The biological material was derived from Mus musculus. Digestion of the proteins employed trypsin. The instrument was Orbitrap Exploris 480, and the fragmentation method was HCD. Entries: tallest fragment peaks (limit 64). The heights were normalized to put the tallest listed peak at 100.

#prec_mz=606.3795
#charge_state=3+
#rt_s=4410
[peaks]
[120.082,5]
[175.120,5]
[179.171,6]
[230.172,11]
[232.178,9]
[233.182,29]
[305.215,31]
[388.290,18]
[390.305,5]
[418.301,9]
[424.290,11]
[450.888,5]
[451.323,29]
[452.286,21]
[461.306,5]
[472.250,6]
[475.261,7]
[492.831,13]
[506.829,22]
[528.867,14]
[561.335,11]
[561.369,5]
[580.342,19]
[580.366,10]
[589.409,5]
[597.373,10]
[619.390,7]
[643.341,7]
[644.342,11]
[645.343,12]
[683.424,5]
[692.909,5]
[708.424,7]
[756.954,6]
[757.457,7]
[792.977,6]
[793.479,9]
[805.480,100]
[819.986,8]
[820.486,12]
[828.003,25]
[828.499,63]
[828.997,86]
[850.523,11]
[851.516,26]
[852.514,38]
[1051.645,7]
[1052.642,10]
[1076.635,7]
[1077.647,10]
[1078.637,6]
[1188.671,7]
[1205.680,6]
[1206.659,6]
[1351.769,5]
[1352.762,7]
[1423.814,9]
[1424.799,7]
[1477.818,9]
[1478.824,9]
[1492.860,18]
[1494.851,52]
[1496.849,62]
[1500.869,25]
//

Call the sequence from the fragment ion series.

The neutral mass calculated from the precursor m/z 606.3795 and charge 3+ is 1816.117 Da.

y series, C-terminal end first, starting from the mass of water plus a proton (19.018):
y1 451.323: +432.305 = K(+304.21)
y2 580.366: +129.043 = E
y3 708.424: +128.058 = Q
y4 805.480: +97.056 = P
The last y ion falls 1011.64 short of MH+, which corresponds to a gap, not read here

The b ladder begins at 1.007 (a proton) and is read from the N-terminus:
b1 452.286: +451.279 = F with the terminal +304.21
b2 580.342: +128.056 = Q

From b 580.342, y 805.480 and the neutral mass: 432.31 = K(+304.21)

The matching peptide is [TMTpro]-FQK[TMTpro]PQEK[TMTpro]; 1816.103 Da is its calculated mass.

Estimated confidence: 99%
Assignments: 451.323 [y1 +K[TMTpro]], 580.366 [y2 +E], 708.424 [y3 +Q], 805.480 [y4 +P], 683.424 [y6²⁺ +QK[TMTpro]], 452.286 [b1 +[TMTpro]-F], 580.342 [b2 +Q], 506.829 [b3²⁺ +K[TMTpro]], 619.390 [b5²⁺ +PQ], 424.290 [a1], 120.082 [F immonium], 305.215 [tag ion]